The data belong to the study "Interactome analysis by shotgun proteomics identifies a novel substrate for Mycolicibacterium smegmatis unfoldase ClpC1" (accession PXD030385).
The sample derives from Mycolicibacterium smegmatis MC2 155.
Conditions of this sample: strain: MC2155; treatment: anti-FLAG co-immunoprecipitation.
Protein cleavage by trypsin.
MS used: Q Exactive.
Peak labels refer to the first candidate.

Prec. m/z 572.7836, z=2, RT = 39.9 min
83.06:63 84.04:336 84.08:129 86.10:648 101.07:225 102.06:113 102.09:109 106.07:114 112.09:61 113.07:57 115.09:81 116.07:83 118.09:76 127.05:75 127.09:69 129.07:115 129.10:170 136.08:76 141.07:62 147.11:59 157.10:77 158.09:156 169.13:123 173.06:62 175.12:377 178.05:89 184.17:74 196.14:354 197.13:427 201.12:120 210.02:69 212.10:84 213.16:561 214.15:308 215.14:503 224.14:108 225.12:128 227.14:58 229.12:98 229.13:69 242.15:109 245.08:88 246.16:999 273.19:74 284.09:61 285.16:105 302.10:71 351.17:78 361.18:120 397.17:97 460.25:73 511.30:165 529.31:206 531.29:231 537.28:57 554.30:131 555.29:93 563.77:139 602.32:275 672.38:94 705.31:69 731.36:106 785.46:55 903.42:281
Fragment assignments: 175.12 (y1 +R) | 246.16 (y2 +A) | 361.18 (y3 +D) | 460.25 (y4 +V) | 531.29 (y5 +A) | 602.32 (y6 +A) | 731.36 (y7 +E) | 903.42 (y9 +GD) | 242.15 (b2 +QL) | 158.09 (y1-NH3) | 229.13 (y2-NH3) | 224.14 (b2-H2O) | 225.12 (b2-NH3) | 397.17 (b4-NH3) | 101.07 (a1) | 214.15 (a2) | 563.77 (precursor-H2O²⁺) | 173.06 (internal GD) | 245.08 (internal DE) | 284.09 (internal GDE-H2O) | 302.10 (internal GDE) | 84.04 (imm. E-H2O) | 86.10 (imm. L/I) | 102.06 (imm. E) | 112.09 (imm. R-NH3)
Putative peptide: QLGDEAAVDAR
Est. probability: 0.99
Close rivals: none close
Molecular formula: C46H77N15O19
Calculated monoisotopic mass: 1143.5520 Da
Mass error: +0.6 ppm
Matched intensity: 51%
Bond coverage: 8 of 10
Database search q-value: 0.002
Observed mass: 1143.553 Da